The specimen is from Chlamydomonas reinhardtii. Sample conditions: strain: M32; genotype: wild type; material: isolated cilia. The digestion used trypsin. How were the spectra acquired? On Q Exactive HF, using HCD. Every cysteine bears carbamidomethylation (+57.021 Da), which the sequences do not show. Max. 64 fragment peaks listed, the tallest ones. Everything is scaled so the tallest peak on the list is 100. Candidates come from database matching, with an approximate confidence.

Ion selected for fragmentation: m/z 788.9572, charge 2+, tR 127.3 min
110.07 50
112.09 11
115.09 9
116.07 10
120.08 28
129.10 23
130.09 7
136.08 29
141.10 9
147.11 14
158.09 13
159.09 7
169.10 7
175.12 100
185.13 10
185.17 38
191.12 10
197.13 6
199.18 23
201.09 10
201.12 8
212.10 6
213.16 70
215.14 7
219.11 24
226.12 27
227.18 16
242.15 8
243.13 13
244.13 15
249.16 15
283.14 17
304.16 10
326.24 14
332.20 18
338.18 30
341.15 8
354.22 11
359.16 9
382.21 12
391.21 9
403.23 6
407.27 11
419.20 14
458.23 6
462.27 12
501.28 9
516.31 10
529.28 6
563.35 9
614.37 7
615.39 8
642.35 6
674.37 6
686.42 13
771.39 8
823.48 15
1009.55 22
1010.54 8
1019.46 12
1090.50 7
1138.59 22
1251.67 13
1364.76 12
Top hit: VLLLEGEHAVLLDR - 0.99
Calculated monoisotopic mass: 1575.8984 Da; Intensity explained: 48%; Observed mass: 1575.900 Da
Assigned peaks: y1 at 175.12; y3 at 403.23; y4 at 516.31; y5 at 615.39; y6 at 686.42; y7 at 823.48; y9 at 1009.55; y10 at 1138.59; y11 at 1251.67; y12 at 1364.76; b2 at 213.16; b3 at 326.24; y1-NH3 at 158.09; y12-NH3^2+ at 674.37; a2 at 185.17; internal LL-CO at 199.18; internal LE-CO at 215.14; internal LL at 227.18; internal LE at 243.13; immonium H at 110.07; immonium R-NH3 at 112.09